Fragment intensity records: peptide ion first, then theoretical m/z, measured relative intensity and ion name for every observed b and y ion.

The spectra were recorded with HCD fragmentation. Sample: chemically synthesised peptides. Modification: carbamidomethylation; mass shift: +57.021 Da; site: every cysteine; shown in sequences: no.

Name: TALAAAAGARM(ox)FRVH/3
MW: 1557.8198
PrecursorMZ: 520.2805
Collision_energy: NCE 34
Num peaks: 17
156.077 130 y1
173.092 847 b2
255.145 33 y2
286.176 239 b3
357.213 43 b4
411.246 11 y3
495.259 43 y8(2+)
499.287 33 b6
530.777 109 y9(2+)
558.315 22 y4
566.296 239 y10(2+)
570.325 304 b7
601.814 684 y11(2+)
637.333 999 y12(2+)
693.875 684 y13(2+)
698.383 22 b9
729.393 87 y14(2+)

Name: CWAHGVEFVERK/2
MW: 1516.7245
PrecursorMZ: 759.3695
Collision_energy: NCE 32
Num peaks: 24
147.113 40 y1
303.214 130 y2
347.117 410 b2
418.154 400 b3
432.257 50 y3
482.267 10 y8(2+)
531.325 60 y4
550.796 539 y9(2+)
555.213 180 b4
586.315 270 y10(2+)
612.235 90 b5
678.393 160 y5
679.354 140 y11(2+)
686.317 140 b11(2+)
711.303 100 b6
807.436 270 y6
840.346 50 b7
906.504 140 y7
963.526 999 y8
987.414 30 b8
1086.483 30 b9
1100.585 480 y9
1171.622 380 y10
1215.525 30 b10

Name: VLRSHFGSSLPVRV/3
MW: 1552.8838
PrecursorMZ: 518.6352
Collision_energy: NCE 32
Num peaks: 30
118.086 10 y1
213.160 10 b2
235.658 140 y4(2+)
274.187 30 y2
292.200 20 y5(2+)
297.180 270 b5(2+)
369.261 30 b3
370.714 200 b6(2+)
373.256 40 y3
399.224 320 b7(2+)
442.741 190 b8(2+)
456.293 20 b4
470.309 999 y4
481.277 10 y9(2+)
486.257 200 b9(2+)
542.799 40 b10(2+)
583.393 140 y5
593.352 739 b5
670.425 210 y6
671.373 60 y12(2+)
718.910 10 b13(2+)
727.915 100 y13(2+)
740.420 30 b6
757.457 190 y7
797.442 30 b7
814.478 470 y8
884.474 10 b8
961.547 60 y9
971.506 30 b9
1084.590 20 b10

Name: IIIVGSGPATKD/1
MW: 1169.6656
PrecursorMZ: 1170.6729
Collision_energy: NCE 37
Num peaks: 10
227.175 999 b2
262.140 240 y2
340.259 230 b3
363.187 240 y3
531.277 180 y5
588.299 150 y6
675.331 80 y7
732.352 160 y8
831.421 90 y9
944.505 70 y10

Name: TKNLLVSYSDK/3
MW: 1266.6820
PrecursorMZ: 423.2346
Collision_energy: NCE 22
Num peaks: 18
147.113 50 y1
230.150 30 b2
256.621 20 y4(2+)
262.140 50 y2
285.684 130 b5(2+)
300.137 150 y5(2+)
335.218 40 b6(2+)
344.193 20 b3
349.172 240 y3
349.671 130 y6(2+)
378.734 30 b7(2+)
457.277 380 b4
512.235 240 y4
570.361 509 b5
583.824 10 y10(2+)
599.267 999 y5
669.429 60 b6
698.336 529 y6

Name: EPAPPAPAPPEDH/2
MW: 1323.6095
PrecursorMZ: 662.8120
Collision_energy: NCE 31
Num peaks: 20
156.077 70 y1
227.103 30 b2
271.104 40 y2
298.140 20 b3
381.674 40 y7(2+)
395.193 40 b4
465.719 40 y9(2+)
492.245 10 b5
497.199 40 y4
514.246 999 y10(2+)
549.764 20 y11(2+)
563.282 20 b6
594.252 390 y5
665.289 30 y6
731.372 10 b8
762.342 290 y7
833.379 40 y8
930.432 150 y9
1027.484 100 y10
1098.521 20 y11

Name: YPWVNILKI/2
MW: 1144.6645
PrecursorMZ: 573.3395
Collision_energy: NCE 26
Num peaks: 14
132.102 90 y1
260.197 260 y2
261.123 150 b2
373.281 40 y3
443.281 60 y7(2+)
447.203 70 b3
491.808 999 y8(2+)
546.271 50 b4
600.408 160 y5
699.476 140 y6
773.398 180 b6
885.556 470 y7
886.482 310 b7
982.608 130 y8

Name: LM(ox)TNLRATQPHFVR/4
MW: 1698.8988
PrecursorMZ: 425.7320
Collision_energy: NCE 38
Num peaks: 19
175.119 500 y1
261.127 30 b2
274.187 190 y2
279.661 290 y4(2+)
328.187 290 y5(2+)
421.256 949 y3
446.918 50 y11(3+)
478.259 30 y8(2+)
480.600 70 y12(3+)
523.277 10 b9(2+)
556.310 110 y9(2+)
558.315 649 y4
612.852 100 y10(2+)
655.367 999 y5
669.873 320 y11(2+)
720.397 130 y12(2+)
783.426 40 y6
884.474 50 y7
955.511 60 y8

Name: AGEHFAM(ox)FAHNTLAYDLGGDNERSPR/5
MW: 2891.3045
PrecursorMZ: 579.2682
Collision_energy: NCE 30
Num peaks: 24
175.119 50 y1
258.156 30 y4(2+)
272.172 40 y2
359.204 20 y3
367.520 20 y10(3+)
379.699 160 y6(2+)
395.167 30 b4
437.212 20 y7(2+)
465.723 130 y8(2+)
494.234 999 y9(2+)
542.236 40 b5
550.776 490 y10(2+)
558.240 40 b10(2+)
608.289 390 y11(2+)
613.273 30 b6
615.261 90 b11(2+)
665.785 250 b12(2+)
689.821 100 y12(2+)
722.327 130 b13(2+)
725.339 70 y13(2+)
757.846 190 b14(2+)
839.378 30 b15(2+)
896.891 80 b16(2+)
978.414 10 b9

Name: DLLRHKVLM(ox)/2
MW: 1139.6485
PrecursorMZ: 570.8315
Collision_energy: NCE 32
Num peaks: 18
166.053 999 y1
229.118 90 b2
279.137 689 y2
378.206 90 y3
382.232 470 b6(2+)
431.767 759 b7(2+)
456.776 60 y7(2+)
488.309 879 b8(2+)
498.303 220 b4
506.301 90 y4
513.318 150 y8(2+)
635.362 200 b5
643.360 50 y5
763.457 480 b6
799.461 50 y6
862.526 490 b7
912.545 60 y7
975.610 170 b8

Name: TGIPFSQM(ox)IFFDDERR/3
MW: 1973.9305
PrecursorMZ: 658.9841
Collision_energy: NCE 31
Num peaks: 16
159.076 92 b2
166.114 34 y2(2+)
175.119 69 y1
230.635 46 y3(2+)
272.160 80 b3
288.148 34 y4(2+)
331.220 46 y2
460.263 80 y3
492.730 11 y7(2+)
549.272 34 y8(2+)
575.290 92 y4
622.790 34 y9(2+)
686.819 46 y10(2+)
730.335 448 y11(2+)
803.870 356 y12(2+)
852.396 999 y13(2+)